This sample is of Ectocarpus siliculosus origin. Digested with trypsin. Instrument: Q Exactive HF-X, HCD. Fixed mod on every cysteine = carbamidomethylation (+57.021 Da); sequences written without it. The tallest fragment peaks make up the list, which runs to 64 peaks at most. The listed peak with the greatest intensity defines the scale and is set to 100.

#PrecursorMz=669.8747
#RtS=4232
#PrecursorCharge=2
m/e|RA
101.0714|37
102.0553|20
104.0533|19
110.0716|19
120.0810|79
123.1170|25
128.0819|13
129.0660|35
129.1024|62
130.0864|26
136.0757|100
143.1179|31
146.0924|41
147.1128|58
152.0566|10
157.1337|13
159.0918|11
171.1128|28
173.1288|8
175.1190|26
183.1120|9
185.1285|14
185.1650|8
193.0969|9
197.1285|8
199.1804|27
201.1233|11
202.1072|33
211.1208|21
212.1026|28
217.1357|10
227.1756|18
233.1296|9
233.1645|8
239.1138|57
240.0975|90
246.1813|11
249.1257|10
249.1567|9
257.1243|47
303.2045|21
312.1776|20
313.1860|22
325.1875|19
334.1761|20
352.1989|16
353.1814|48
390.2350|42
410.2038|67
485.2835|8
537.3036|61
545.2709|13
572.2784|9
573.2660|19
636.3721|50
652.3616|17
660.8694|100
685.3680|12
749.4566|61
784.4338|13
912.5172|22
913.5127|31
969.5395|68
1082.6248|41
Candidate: QQLGYLVFSGVK
Confidence: high
Chemical formula: C63H99N15O17 | Theoretical neutral mass: 1337.7343 Da | Mass error: +0.4 ppm | Matched intensity: 68% | Bond coverage: 10 of 11 | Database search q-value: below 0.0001 | Protein match: Insulysin (Esi_0007_0230, D8LRX2) | Location: 631-642 | Stretches of unproven order: none
Marked peaks: 136.08 Imm-Y, 660.87 p-H2O²⁺, 240.10 b2-NH3, 120.08 Imm-F, 969.54 y9, 410.20 b4-NH3, 129.10 y1-H2O, 749.46 y7, 537.30 y5, 147.11 y1, 239.11 b2-H2O, 636.37 y6, 353.18 b3-NH3, 257.12 b2, 390.24 y4, 1082.62 y10, 101.07 a1, 143.12 int(LG-CO), 171.11 int(LG), 130.09 y1-NH3, 912.52 y8, 303.20 y3, 334.18 int(LGY), 573.27 b5-NH3, 352.20 b3-H2O, 784.43 b7-H2O, 685.37 b6-H2O, 246.18 y2, 572.28 b5-H2O